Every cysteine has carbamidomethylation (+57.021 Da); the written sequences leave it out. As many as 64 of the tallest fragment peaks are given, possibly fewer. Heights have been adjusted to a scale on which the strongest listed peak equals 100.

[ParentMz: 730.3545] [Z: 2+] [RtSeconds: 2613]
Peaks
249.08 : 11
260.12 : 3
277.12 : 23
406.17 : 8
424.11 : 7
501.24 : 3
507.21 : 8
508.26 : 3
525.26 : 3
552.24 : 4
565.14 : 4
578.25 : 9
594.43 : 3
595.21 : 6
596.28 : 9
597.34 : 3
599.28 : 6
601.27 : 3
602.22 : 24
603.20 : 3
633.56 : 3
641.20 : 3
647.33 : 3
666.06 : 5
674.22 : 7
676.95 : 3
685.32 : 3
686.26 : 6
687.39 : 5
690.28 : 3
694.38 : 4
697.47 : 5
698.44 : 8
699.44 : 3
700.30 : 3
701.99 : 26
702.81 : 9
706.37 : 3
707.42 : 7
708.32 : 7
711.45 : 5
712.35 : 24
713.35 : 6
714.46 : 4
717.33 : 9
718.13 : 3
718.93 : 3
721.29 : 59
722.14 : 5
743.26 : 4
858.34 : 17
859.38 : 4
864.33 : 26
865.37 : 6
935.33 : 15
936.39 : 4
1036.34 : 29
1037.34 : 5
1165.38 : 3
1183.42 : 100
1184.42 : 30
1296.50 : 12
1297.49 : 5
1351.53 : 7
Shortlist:
1. (+26)-HIFTAFDTYYR (0.80)
2. another sequence or form (0.20)
Ions assigned:
249.08 a(2)
260.12 b(2)-NH3
277.12 b(2)
406.17 b(3)-H2O
424.11 b(3)
501.24 y(3)
507.21 b(4)-H2O
508.26 b(4)-H2O iso1
525.26 b(4)
578.25 b(5)-H2O
596.28 b(5)
597.34 b(5) iso1
602.22 y(4)
603.20 y(4) iso1
717.33 y(5)
718.13 y(5) iso1
721.29 parent-H2O^2+
743.26 b(6)
858.34 b(7)
859.38 b(7) iso1
864.33 y(6)
865.37 y(6) iso1
935.33 y(7)
936.39 y(7) iso1
1036.34 y(8)
1037.34 y(8) iso1
1165.38 y(9)-H2O
1183.42 y(9)
1184.42 y(9) iso1
1296.50 y(10)
1297.49 y(10) iso1

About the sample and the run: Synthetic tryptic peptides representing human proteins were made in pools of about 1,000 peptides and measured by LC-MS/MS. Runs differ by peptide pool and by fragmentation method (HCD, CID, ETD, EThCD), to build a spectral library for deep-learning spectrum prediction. The sample: run type: standard; material: synthetic tryptic peptide pool. Fragment spectra were generated by CID and measured on Orbitrap Fusion ETD. Low-resolution MS/MS; allow 0.5 m/z on fragment masses. The peptides are synthetic standards.